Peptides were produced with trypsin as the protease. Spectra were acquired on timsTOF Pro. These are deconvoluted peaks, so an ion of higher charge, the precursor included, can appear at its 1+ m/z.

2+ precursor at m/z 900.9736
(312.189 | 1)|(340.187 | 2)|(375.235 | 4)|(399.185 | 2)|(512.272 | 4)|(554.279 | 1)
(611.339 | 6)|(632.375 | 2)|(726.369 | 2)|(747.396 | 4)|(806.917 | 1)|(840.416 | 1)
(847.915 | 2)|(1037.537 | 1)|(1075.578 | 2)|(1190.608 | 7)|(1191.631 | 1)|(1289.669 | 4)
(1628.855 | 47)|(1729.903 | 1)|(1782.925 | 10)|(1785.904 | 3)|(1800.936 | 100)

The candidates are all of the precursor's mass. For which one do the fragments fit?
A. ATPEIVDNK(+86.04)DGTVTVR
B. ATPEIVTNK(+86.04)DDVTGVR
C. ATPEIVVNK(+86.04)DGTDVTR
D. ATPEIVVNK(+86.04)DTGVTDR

A - ATPEIVDNK(+86.04)DGTVTVR. b and y ions matched: 13 for A, 7 for B, 8 for C and 7 for D.

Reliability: strong, 90%
Ion assignments: 375.235 is y3+ +TVR, 632.375 is y6+ +GTV, 747.396 is y7+ +D, 1075.578 is y9+ +NK(+86.04), 1190.608 is y10+ +D, 1289.669 is y11+ +V, 1628.855 is y14+ +PEI, 1729.903 is y15+ +T, 399.185 is b4+, 512.272 is b5+ +I, 611.339 is b6+ +V, 726.369 is b7+ +D, 840.416 is b8+ +N, 1800.936 is precursor+, 340.187 is internal-PEI, 554.279 is internal-PEIVD